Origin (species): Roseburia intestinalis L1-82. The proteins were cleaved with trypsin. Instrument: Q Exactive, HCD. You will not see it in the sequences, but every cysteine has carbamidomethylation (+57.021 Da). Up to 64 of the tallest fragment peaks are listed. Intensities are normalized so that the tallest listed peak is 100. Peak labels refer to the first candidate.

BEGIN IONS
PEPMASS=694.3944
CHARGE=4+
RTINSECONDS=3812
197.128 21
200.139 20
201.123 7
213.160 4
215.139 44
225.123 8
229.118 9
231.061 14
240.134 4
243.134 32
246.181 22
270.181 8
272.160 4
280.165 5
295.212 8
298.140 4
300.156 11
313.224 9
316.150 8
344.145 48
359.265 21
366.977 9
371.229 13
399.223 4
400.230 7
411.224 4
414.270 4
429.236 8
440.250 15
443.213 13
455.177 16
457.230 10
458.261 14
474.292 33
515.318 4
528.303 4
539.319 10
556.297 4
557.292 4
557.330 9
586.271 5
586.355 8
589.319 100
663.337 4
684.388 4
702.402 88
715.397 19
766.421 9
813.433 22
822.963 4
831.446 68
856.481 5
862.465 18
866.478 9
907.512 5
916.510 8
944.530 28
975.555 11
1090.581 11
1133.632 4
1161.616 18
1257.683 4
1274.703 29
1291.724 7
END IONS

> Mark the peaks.
y2 +VK (246.181); y3 +L (359.265); y4 +D (474.292); y5 +N[Deamidated] (589.319); y6 +L (702.402); y7 +E (831.446); y8 +L (944.530); b2 +AK (200.139); b3 +L (313.224); b4 +T (414.270); b5 +T (515.318); b6 +A (586.355); b7 +E (715.397); b8 +F (862.465); b9 +I (975.555); b10 +D (1090.581); b11 +A (1161.616); b12 +I (1274.703); b14++ +KE (766.421); b15++ +L (822.963); b16++ +S (866.478); y6-H2O (684.388); y7-H2O (813.433); b3-H2O (295.212); int. LT-H2O (197.128); int. LS (201.123); int. VL (213.160); int. LT (215.139); int. EL-H2O (225.123); int. ID (229.118); int. N[Deamidated]D (231.061); int. EL (243.134); int. IDA (300.156); int. LN[Deamidated]D (344.145); int. IKE (371.229); int. ELSV (429.236); int. N[Deamidated]DLV (443.213); int. LN[Deamidated]DL (457.230); int. KELS (458.261)

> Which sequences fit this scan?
{"AKLTTAEFIDAIKELSVLELN[Deamidated]DLVK": "firm, 99%"}

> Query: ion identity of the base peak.
The ion y5 gives the peak at m/z 589.319; it corresponds to the last 5 residues (NDLVK), charge 1+.

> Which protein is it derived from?
Large ribosomal subunit protein bL12 (rplL, C7G6S2), residues 2 to 26.

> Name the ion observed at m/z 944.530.
The ion y8 gives the peak at m/z 944.530; it corresponds to the last 8 residues (LELNDLVK), charge 1+.

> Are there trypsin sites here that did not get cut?
The sequence shows 2: after K2 and K13.